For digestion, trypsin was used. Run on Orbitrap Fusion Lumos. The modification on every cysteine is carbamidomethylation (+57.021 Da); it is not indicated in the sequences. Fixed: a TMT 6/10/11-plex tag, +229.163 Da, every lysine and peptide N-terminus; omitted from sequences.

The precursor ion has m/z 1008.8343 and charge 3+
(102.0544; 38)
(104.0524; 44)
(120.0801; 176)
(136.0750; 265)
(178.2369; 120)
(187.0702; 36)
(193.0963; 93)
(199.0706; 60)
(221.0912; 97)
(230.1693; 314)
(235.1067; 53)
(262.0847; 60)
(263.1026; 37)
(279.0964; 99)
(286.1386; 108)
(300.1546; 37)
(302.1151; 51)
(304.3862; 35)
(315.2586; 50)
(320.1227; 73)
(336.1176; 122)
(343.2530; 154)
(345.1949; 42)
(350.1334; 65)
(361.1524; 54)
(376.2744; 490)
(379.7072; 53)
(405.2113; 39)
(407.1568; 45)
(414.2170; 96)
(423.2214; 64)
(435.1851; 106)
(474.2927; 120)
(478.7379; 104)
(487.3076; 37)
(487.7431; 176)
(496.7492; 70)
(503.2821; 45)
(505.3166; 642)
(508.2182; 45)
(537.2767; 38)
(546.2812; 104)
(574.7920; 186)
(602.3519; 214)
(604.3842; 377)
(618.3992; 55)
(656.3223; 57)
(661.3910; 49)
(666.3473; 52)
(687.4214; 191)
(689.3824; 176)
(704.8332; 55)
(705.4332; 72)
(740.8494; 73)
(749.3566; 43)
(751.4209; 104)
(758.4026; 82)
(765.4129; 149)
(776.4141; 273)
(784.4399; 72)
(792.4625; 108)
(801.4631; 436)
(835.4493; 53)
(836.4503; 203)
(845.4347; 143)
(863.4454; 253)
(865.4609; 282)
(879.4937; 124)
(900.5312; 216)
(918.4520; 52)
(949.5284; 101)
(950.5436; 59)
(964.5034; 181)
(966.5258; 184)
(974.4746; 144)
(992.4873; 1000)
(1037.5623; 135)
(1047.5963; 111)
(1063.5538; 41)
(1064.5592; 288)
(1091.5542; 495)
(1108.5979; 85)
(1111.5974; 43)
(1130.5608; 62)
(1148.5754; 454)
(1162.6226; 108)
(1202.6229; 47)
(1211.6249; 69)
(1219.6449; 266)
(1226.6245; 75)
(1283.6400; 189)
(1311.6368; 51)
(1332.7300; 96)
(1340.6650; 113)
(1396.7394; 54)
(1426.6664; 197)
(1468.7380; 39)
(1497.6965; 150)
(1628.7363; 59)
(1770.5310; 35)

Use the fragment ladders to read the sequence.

The precursor at m/z 1008.8343, charge 3+, has a neutral mass of 3023.481 Da.

y ladder, read from the C-terminal end, beginning with water plus a proton (19.018):
y1 376.2744: +357.2566 = K(+229.16)
y2 505.3166: +129.0422 = E
y3 604.3842: +99.0676 = V
y4 751.4209: +147.0367 = M(+15.99)
y5 865.4609: +114.0400 = N
y7 1111.5974: +246.1365 = a mass that would fit F + V
y8 1226.6245: +115.0271 = D
y9 1283.6400: +57.0155 = G
y10 1396.7394: +113.0994 = L/I
Last y -> MH+ (whole peptide): 1627.75 = an unread stretch

b series, read from the N-terminus, beginning at a proton (1.007):
b1 343.2530: +342.2457 = L/I with the terminal +229.16
b2 474.2927: +131.0397 = M
b3 602.3519: +128.0592 = Q
b4 689.3824: +87.0305 = S
b5 776.4141: +87.0317 = S
b6 863.4454: +87.0313 = S
b7 992.4873: +129.0419 = E
b8 1091.5542: +99.0669 = V
b9 1148.5754: +57.0212 = G
b10 1311.6368: +163.0614 = Y
b11 1426.6664: +115.0296 = D
b12 1497.6965: +71.0301 = A
b13 1628.7363: +131.0398 = M

These steps get as far as LMQSSSEVGYDAMLGD<gap 246.1365>NM[+15.9949]VEK, leaving the gaps open. Each L may be isoleucine.

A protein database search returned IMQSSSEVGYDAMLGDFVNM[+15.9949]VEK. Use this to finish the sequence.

FV weighs 246.137, for the gap of 246.1365.
Its calculated mass is 3023.470 Da, and the precursor gives 3023.481.

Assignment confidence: high
Matched peaks:
ion	m/z
y1 +K	376.2744
y2 +E	505.3166
y3 +V	604.3842
y4 +M[+15.9949]	751.4209
y5 +N	865.4609
y7 +FV	1111.5974
y8 +D	1226.6245
y9 +G	1283.6400
y10 +L	1396.7394
b1 +I	343.2530
b2 +M	474.2927
b3 +Q	602.3519
b4 +S	689.3824
b5 +S	776.4141
b6 +S	863.4454
b7 +E	992.4873
b8 +V	1091.5542
b9 +G	1148.5754
b10 +Y	1311.6368
b11 +D	1426.6664
b12 +A	1497.6965
b13 +M	1628.7363
y2-18	487.3076
y4-64	687.4214
y5-64	801.4631
y6-64	900.5312
y7-64	1047.5963
y8-64	1162.6226
y9-64	1219.6449
y10-64	1332.7300
b5-18	758.4026
b6-18	845.4347
b7-18	974.4746
b9-18	1130.5608
a1	315.2586
a4	661.3910
a6	835.4493
a8	1063.5538
int. DA	187.0702
int. GY-28	193.0963
int. GY	221.0912
int. DF-28	235.1067
int. NM[+15.9949]	262.0847
int. DF	263.1026
int. YD	279.0964
int. EVG	286.1386
int. GDF	320.1227
int. GYD	336.1176
int. YDA	350.1334
int. VNM[+15.9949]	361.1524
int. GYDA	407.1568
int. VGYD	435.1851
int. FVNM[+15.9949]	508.2182
immonium E	102.0544
immonium M	104.0524
immonium F	120.0801
immonium Y	136.0750
cleaved tag	230.1693